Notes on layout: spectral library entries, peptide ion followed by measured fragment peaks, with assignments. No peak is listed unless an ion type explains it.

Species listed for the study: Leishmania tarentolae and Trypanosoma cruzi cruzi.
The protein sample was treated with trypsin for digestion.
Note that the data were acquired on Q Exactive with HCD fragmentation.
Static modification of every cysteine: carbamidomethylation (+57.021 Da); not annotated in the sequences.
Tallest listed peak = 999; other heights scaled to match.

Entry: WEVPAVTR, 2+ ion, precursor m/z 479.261
771.437|164 y(7)
753.420|65 y(7)-18
642.395|317 y(6)
543.326|999 y(5)
526.299|37 y(5)-17
525.320|21 y(5)-18
446.273|54 y(4)
415.197|27 b(3)
375.234|26 y(3)
316.129|603 b(2)
288.134|236 a(2)
276.165|23 y(2)
272.168|37 y(5)^2
268.165|35 int VPA
197.129|32 int VP
175.119|145 y(1)
169.097|47 int PA
159.092|438 W immonium
112.087|21 R-17 immonium
102.055|38 E immonium
84.045|24 E-18 immonium
72.082|176 V immonium
70.066|250 P immonium
Certainty: 99%

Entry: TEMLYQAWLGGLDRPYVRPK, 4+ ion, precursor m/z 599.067
960.013|42 y(16)^2
878.489|57 y(15)^2
837.382|160 b(7)
819.372|79 b(7)-18
814.460|179 y(14)^2
778.941|216 y(13)^2
770.430|38 y(13)-17^2
766.350|45 b(6)
759.454|140 y(6)
685.901|510 y(12)^2
638.287|85 b(5)
629.359|999 y(11)^2
620.847|98 y(11)-17^2
620.275|52 b(5)-18
600.849|115 y(10)^2
475.223|190 b(4)
458.281|110 y(7)^2
447.228|51 a(4)
363.168|55 int YQA
362.139|292 b(3)
292.129|136 int YQ
258.124|75 int AW
245.132|86 int ML
244.166|41 y(2)
231.098|468 b(2)
230.129|37 int AW-28
217.137|147 int ML-28
203.103|334 a(2)
Certainty: 99%

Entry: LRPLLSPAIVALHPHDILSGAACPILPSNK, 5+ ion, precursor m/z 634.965
1381.877|63 b(13)
1244.808|42 b(12)
1122.157|69 b(22)^2
1086.640|44 b(21)^2
1051.112|46 b(20)^2
979.591|80 b(18)^2 M+1
979.094|51 b(18)^2
961.620|102 b(9)
922.553|79 b(17)^2
866.007|107 b(16)^2
848.539|163 b(8)
768.463|836 y(7)
724.761|57 b(21)^3
701.079|90 b(20)^3
691.443|38 b(13)^2
680.446|150 b(6)
671.415|100 y(6)
662.436|77 b(6)-18
653.065|47 b(18)^3
615.369|53 b(17)^3
593.413|80 b(5)
577.675|60 b(16)^3
566.362|37 b(11)^2
558.326|542 y(5)
541.303|41 y(5)-17
540.313|53 y(5)-18
530.849|47 b(10)^2
481.318|45 b(9)^2
480.330|30 b(4)
464.752|42 y(8)^2
445.241|999 y(4)
428.212|75 y(4)-17
427.230|86 y(4)-18
424.771|26 b(8)^2
384.735|225 y(7)^2
371.174|37 int CPI
348.188|107 y(3)
340.727|25 b(6)^2
324.229|76 int PLL
299.135|61 int PSN
287.135|36 int SGAA
270.192|43 b(2)
261.155|91 y(2)
253.166|41 b(2)-17
244.129|26 y(2)-17
235.120|45 int HP
Certainty: 99%

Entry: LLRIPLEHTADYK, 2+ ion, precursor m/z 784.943
1259.703|628 b(11)
972.594|332 b(8)
835.536|632 b(7)
496.242|262 y(4)
383.278|386 b(3)
310.176|999 y(2)
147.113|407 y(1)
136.076|591 Y immonium
130.086|356 y(1)-17
129.103|568 y(1)-18
110.071|583 H immonium
Certainty: 99%

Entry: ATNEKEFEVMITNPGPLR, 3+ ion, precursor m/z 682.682
1179.536|219 b(10)
1048.495|333 b(9)
1030.483|45 b(9)-18
998.546|131 y(9)
949.427|279 b(8)
867.505|280 y(8)
820.383|41 b(7)
754.421|583 y(7)
737.395|34 y(7)-17
673.312|69 b(6)
653.373|300 y(6)
539.330|999 y(5)
524.750|43 b(9)^2
522.305|81 y(5)-17
475.219|40 b(8)^2
442.277|136 y(4)
416.178|47 b(4)
385.259|73 y(3)
368.229|31 y(3)-17
270.171|117 y(5)^2
245.132|35 int MI
217.137|81 int MI-28
216.098|60 int TN
215.139|50 int IT
197.129|33 int IT-18
187.144|63 int IT-28
175.119|79 y(1)
173.092|51 b(2)
155.082|34 b(2)-18
145.097|32 a(2)
Certainty: 99%